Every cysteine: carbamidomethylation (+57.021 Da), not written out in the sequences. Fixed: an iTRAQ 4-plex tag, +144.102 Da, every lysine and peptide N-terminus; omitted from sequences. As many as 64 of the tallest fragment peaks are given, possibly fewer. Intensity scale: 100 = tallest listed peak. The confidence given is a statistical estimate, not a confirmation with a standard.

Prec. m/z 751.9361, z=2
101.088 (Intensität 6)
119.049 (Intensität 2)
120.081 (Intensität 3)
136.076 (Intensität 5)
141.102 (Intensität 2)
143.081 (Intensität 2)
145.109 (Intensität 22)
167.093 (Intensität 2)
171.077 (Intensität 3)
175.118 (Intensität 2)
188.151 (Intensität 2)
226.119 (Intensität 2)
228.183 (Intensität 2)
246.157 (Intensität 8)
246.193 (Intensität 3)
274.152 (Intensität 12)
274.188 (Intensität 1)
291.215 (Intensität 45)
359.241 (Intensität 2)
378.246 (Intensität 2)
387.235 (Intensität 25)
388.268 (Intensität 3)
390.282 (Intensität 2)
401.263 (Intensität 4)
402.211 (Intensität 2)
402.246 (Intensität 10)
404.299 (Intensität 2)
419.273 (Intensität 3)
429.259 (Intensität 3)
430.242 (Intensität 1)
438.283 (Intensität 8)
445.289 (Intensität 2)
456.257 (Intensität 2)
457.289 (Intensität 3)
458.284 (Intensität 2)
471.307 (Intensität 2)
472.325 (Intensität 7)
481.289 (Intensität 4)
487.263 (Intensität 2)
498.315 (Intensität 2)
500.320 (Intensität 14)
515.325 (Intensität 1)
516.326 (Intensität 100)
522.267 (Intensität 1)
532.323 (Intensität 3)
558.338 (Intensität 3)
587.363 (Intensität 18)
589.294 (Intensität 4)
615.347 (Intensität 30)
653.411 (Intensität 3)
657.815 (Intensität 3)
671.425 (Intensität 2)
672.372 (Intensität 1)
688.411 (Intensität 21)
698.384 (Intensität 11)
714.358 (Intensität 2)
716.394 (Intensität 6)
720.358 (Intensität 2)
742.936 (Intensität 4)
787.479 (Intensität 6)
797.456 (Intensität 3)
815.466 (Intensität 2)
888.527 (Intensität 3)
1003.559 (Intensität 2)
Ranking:
* ELLDTVTAPQK (prob. 0.99)
Mods: only the fixed ones | Formula: C61[13C]6H115N15[15N]2O21 | Monoisotopic mass: 1501.8595 Da | Mass error: -1.3 ppm | Bonds covered: 10 of 10 | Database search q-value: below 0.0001 | Protein: Pigment epithelium-derived factor (SERPINF1, P36955) | Residues the ladder does not order: none
Labelled peaks: y1 = 291.215, y2 = 419.273, y3 = 516.326, y4 = 587.363, y5 = 688.411, y6 = 787.479, y7 = 888.527, y8 = 1003.559, b1 = 274.152, b2 = 387.235, b3 = 500.320, b4 = 615.347, b5 = 716.394, b6 = 815.466, y1-NH3 = 274.188, y2-H2O = 401.263, y2-NH3 = 402.246, y3-H2O = 498.315, b5-H2O = 698.384, b6-H2O = 797.456, a1 = 246.157, a2 = 359.241, a3 = 472.325, prec-H2O^2 = 742.936, int PQ = 226.119, tag ion = 145.109

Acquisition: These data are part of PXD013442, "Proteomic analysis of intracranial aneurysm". The biological material was derived from Homo sapiens. The sample: material: brain vessel tissue; groups in itraq mix: control and three intracranial aneurysm subgroups (pooled). The proteins underwent trypsin digestion. Acquired on LTQ Orbitrap with HCD.